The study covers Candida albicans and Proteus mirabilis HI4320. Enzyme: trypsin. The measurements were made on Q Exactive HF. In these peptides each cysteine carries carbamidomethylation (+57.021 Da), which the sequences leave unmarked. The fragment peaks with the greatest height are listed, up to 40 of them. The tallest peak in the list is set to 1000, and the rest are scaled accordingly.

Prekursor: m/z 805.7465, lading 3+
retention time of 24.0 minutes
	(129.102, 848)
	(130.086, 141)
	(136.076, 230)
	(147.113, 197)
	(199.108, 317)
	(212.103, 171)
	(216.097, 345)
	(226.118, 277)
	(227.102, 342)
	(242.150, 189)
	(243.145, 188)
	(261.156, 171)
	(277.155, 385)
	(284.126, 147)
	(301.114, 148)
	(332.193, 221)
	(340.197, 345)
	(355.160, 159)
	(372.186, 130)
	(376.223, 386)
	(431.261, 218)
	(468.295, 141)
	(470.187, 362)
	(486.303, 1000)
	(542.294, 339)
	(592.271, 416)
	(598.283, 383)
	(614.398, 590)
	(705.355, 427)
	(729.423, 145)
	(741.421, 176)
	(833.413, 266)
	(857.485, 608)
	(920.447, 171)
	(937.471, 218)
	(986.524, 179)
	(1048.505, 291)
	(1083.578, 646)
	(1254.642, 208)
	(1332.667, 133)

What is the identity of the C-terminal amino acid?
It is lysine (K).

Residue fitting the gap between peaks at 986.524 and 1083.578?
A residue mass of 97.053, that of proline (P), matches the observed gap of 97.054.

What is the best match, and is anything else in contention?
1. KNEGYLQSQLGNPEGADKPNKK (firm)

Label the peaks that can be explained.
* 147.113 = y1
* 486.303 = y4
* 614.398 = y5
* 729.423 = y6
* 857.485 = y8
* 986.524 = y9
* 1083.578 = y10
* 542.294 = y10^2
* 1254.642 = y12
* 243.145 = b2
* 372.186 = b3
* 592.271 = b5
* 705.355 = b6
* 833.413 = b7
* 920.447 = b8
* 1048.505 = b9
* 129.102 = y1-H2O
* 130.086 = y1-NH3
* 468.295 = y4-H2O
* 226.118 = b2-NH3
* 355.160 = b3-NH3
* 199.108 = int PE-CO
* 212.103 = int NP
* 216.097 = int QS
* 227.102 = int PE
* 242.150 = int LQ
* 277.155 = int YL
* 284.126 = int PEG
* 301.114 = int NEG
* 340.197 = int KPN
* 470.187 = int PEGAD
* 598.283 = int PEGADK
* 136.076 = immonium Y